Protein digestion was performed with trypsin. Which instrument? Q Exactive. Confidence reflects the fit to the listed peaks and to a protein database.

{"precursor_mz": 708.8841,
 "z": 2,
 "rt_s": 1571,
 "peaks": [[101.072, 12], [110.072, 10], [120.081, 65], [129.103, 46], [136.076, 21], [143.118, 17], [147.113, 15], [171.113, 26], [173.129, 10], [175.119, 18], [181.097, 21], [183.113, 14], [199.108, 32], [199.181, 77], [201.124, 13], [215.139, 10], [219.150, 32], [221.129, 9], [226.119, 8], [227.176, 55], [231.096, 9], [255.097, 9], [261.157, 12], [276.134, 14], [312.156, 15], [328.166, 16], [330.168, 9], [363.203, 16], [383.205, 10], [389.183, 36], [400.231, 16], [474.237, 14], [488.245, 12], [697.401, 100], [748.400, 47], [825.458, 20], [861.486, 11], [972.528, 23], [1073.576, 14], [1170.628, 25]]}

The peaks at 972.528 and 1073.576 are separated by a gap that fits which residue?
A difference of 101.048 is observed; it matches threonine (T), residue mass 101.048.

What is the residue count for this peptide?
12 residues.

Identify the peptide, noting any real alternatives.
FVPTFQPSLPQR (0.99)

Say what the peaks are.
101.072 [imm Q] | 120.081 [imm F] | 175.119 [y1] | 219.150 [a2] | 383.205 [y3-17] | 400.231 [y3] | 474.237 [int. PTFQ] | 697.401 [y6] | 825.458 [y7] | 972.528 [y8] | 1073.576 [y9] | 1170.628 [y10]

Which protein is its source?
Putative polysaccharide biosynthesis protein EpsC (epsC, A0A0K2GFY8), residues 620 to 631.

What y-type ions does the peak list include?
y1, y3, y6, y7, y8, y9 and y10.

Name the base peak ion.
Peak at m/z 697.401, assigned y6: the last 6 residues (PSLPQR), charge 1+.